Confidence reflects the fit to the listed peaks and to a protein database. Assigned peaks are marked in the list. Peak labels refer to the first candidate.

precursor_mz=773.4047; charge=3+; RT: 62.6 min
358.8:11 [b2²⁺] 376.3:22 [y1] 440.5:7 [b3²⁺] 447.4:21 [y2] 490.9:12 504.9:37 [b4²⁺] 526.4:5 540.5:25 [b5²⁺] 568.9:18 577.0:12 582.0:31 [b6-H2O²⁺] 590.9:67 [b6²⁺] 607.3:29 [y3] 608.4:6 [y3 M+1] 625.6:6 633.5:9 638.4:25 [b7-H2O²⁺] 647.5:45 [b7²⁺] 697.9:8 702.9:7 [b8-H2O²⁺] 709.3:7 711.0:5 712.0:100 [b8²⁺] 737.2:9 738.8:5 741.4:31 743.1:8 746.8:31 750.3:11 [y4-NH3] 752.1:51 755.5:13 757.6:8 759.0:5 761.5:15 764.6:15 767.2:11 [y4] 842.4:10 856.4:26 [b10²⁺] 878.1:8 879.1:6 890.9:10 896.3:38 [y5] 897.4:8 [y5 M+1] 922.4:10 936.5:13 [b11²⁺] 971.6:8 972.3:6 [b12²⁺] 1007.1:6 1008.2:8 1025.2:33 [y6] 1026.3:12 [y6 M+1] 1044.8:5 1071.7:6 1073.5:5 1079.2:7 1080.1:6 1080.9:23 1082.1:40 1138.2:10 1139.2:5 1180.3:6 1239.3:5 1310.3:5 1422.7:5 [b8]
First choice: (tmt)-K(tmt)EYEATLEEC(cam)C(cam)AK(tmt) (99%)
Molecular formula: C91[13C]12H167N20[15N]3O32S2
Monoisotopic mass: 2317.1903 Da
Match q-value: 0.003
Protein: Albumin (ALB, P02769)
Position in protein: 374-386
Organism: Bos taurus

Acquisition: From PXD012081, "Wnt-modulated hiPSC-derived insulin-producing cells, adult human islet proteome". The biological material was derived from Homo sapiens. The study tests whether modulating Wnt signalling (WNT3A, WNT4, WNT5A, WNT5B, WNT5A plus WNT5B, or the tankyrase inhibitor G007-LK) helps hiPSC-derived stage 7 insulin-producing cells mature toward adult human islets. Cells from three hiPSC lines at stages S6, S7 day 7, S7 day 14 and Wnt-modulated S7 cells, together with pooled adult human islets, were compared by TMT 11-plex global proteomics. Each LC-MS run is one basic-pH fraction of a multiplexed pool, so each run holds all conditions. The digesting enzyme was trypsin. Instrument used: Orbitrap Fusion. Fragmentation used: CID. MS2 resolution: low (0.5 m/z tolerance).